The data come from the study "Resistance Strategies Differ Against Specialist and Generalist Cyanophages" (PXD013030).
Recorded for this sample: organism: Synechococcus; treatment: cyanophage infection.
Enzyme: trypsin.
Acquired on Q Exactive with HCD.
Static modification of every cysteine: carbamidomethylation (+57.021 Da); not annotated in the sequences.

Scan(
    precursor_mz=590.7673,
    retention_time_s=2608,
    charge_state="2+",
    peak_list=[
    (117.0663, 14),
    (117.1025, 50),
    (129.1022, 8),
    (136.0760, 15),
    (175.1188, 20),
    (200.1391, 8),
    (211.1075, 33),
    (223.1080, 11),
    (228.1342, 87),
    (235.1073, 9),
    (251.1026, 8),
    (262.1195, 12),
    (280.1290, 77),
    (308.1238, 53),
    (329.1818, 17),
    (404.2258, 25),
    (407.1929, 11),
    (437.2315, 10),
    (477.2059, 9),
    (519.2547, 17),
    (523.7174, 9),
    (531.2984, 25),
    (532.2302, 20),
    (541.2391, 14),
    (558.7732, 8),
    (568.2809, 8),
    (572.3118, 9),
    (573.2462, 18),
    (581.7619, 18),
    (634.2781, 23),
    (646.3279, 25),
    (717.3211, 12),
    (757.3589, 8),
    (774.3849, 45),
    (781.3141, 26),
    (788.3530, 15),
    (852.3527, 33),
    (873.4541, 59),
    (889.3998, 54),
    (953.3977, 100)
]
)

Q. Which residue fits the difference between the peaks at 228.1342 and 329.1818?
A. The residue mass of threonine (T) is 101.0477, which matches the gap of 101.0476.

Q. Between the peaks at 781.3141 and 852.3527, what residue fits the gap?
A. Observed 71.0386, residue mass 71.0371, matched to alanine (A).

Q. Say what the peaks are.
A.
| m/z | ion |
|---|---|
| 175.12 | y1 +R |
| 404.23 | y4 +GAT |
| 519.25 | y5 +D |
| 634.28 | y6 +D |
| 781.31 | y7 +M(ox) |
| 852.35 | y8 +A |
| 953.40 | y9 +T |
| 477.21 | y9^2 |
| 228.13 | b2 +VQ |
| 329.18 | b3 +T |
| 717.32 | y7-CH4SO |
| 788.35 | y8-CH4SO |
| 889.40 | y9-CH4SO |
| 532.23 | y10-H2O^2 |
| 211.11 | b2-NH3 |
| 200.14 | a2 |
| 581.76 | parent-H2O^2 |

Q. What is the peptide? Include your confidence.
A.
1. VQTAM(ox)DDGATR: 99%

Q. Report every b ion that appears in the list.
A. b2 and b3.